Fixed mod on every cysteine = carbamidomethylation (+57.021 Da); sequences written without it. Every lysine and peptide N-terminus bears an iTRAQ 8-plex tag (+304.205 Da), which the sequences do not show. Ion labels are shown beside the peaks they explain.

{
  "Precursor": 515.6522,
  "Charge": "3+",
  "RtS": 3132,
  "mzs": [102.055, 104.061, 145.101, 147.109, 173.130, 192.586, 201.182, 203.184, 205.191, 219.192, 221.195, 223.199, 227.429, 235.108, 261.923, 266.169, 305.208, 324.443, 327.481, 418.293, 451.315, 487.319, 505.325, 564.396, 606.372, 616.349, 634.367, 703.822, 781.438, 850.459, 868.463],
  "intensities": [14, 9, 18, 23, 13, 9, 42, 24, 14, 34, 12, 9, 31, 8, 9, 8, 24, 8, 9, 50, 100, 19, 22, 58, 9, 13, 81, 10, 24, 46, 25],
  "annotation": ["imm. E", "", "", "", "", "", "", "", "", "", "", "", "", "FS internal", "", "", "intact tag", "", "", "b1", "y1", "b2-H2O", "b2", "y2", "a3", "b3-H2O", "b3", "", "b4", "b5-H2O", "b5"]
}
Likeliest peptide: LSEFSLLK (secure, 99%)
Mods: only the fixed ones; Mass error: -5.6 ppm; Intensity explained: 64%; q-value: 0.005; Residues the ladder does not order: none

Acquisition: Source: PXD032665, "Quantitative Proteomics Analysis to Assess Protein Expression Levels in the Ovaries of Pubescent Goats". The biological source of the sample is Capra hircus. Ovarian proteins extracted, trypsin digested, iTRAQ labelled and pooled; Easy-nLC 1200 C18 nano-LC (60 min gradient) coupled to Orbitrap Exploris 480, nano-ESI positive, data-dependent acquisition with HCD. Sample conditions: strain: Anhui white goat; material: ovary; itraq mix: prepubertal and pubertal ovaries. Cleavage enzyme: trypsin.